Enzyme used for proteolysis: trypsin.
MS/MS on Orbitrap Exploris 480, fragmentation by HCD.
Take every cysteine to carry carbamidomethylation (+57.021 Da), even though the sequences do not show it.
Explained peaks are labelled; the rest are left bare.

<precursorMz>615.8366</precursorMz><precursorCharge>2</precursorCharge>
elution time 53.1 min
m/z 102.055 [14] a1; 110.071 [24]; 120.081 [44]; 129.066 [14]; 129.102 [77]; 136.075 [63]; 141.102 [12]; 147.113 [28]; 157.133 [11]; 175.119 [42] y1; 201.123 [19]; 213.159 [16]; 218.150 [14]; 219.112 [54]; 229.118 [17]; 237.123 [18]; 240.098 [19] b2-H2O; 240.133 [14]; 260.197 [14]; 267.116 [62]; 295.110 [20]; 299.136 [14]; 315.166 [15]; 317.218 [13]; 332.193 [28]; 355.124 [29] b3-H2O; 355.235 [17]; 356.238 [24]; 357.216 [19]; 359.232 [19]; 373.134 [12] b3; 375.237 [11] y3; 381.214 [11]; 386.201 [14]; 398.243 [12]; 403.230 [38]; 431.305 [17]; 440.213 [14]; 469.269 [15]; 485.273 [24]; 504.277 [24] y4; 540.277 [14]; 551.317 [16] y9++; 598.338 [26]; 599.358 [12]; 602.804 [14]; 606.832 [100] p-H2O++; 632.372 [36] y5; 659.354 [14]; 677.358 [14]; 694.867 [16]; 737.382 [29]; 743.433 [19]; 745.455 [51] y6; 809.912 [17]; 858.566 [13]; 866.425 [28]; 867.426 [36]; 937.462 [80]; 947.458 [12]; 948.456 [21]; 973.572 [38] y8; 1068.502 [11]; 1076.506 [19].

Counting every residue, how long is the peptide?
Number of residues: 10.

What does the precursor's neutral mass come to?
The value is 1229.659 Da, the product of (m/z − 1.00728) and 2.

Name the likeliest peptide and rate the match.
EQDILKEVTR [almost certain]
Probably mixed in: YMAEGAVEYAK (2+), giving y1 147.113, y2 218.150, b2 295.110, y3 381.214, y7 737.382, y8 866.425, y9 937.462, y10 1068.502